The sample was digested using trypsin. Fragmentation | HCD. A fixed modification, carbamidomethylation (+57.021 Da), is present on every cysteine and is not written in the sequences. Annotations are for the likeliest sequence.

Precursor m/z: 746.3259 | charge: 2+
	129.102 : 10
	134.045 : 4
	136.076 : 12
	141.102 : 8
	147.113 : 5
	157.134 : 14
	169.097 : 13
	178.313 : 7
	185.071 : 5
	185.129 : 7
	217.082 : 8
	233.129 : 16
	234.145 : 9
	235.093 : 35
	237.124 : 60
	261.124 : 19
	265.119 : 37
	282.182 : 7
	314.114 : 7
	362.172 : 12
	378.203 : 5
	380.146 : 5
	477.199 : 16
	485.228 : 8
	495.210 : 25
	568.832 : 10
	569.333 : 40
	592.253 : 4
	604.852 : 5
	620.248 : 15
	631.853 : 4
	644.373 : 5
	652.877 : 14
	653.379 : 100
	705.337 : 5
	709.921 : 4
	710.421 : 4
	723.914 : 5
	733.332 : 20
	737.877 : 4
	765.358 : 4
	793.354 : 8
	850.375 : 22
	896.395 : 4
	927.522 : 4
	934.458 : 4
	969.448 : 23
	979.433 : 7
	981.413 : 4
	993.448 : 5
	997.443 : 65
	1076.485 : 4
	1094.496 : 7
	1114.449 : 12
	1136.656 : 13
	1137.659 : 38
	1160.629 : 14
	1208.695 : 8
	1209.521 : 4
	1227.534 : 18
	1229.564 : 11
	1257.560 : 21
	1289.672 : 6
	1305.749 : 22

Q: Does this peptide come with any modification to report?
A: No, none to report.

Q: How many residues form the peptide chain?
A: Number of residues: 12.

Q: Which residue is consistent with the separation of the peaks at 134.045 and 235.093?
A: Observed difference: 101.048. Matching residue: threonine (T). Residue mass: 101.048.

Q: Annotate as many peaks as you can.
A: y1 at 134.045; y2 at 235.093; y4 at 495.210; y9 at 1114.449; y10 at 1227.534; b2 at 265.119; b3 at 378.203; b6 at 793.354; b7 at 850.375; b8 at 997.443; b9 at 1094.496; b10 at 1257.560; y2-H2O at 217.082; y3-H2O at 380.146; y4-H2O at 477.199; y10-H2O at 1209.521; b8-H2O at 979.433; b9-H2O at 1076.485; a2 at 237.124; a6 at 765.358; a8 at 969.448; a10 at 1229.564; int. PY-CO at 233.129; int. PY at 261.124; int. PYT at 362.172; imm(Y) at 136.076

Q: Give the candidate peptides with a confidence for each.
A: TYIYDHGFPYTD
Estimated probability: 99%

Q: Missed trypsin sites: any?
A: No missed cleavages.

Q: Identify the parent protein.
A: Phosphatidylcholine-sterol acyltransferase (LCAT, P04180), residues 348 to 359.

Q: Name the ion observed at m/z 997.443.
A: That's b8 at m/z 997.443, in other words the first 8 residues (TYIYDHGF), charge 1+.

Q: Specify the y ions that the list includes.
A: y1, y2, y4, y9 and y10.